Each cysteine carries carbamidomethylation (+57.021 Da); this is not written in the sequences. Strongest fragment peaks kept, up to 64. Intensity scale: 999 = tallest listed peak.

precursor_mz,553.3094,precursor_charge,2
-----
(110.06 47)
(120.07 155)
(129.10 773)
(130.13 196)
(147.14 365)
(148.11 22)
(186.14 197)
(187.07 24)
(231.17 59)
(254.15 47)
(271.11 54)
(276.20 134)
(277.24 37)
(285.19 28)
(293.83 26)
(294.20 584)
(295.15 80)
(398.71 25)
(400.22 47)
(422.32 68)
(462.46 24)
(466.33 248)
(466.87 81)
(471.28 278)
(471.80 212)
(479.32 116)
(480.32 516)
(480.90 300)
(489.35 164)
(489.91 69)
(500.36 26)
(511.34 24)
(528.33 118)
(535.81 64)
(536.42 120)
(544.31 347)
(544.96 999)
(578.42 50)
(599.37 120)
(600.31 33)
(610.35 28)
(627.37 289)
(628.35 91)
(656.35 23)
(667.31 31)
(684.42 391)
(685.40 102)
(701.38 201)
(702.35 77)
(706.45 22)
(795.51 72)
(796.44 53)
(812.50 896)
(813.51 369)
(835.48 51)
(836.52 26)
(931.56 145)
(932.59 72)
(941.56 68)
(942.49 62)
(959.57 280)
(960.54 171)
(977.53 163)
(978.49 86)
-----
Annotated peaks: y1 +K 147.14, y2 +F 294.20, y3 +K 422.32, y4 +G 479.32, y5 +V 578.42, y6 +Q 706.45, y7 +E 835.48, b2 +NR 271.11, b3 +E 400.22, b4 +Q 528.33, b5 +V 627.37, b6 +G 684.42, b7 +K 812.50, b8 +F 959.57, b8++ 480.32, y1-H2O 129.10, y2-H2O 276.20, b2-NH3 254.15, b4-NH3 511.34, b5-NH3 610.35, b6-NH3 667.31, b7-NH3 795.51, b8-H2O 941.56, a4 500.36, a5 599.37, a6 656.35, a8 931.56, precursor-H2O++ 544.31, imm F 120.07, b5 iso1 628.35, b6 iso1 685.40, b7 iso1 813.51, y7 iso1 836.52, b8 iso1 960.54
Best hit: NREQVGKFK
Confidence: near certain, 99%
Other candidates: nothing close
Modified residues: none; Matched intensity: 62%; Bonds covered: 7 of 8; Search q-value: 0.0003; Protein match: Mucin-5B (MUC5B, Q9HC84); Neutral mass: 1104.604 Da; Order taken from the database: N1-R2

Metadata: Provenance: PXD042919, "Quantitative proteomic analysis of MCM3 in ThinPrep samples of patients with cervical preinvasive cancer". The sample material stems from Homo sapiens. Sample conditions: material: cervical cytology cells (ThinPrep liquid-based sample); method: Orbitrap Fusion, DDA. The digestion used trypsin. The fragment scans are low resolution (about ±0.5 m/z).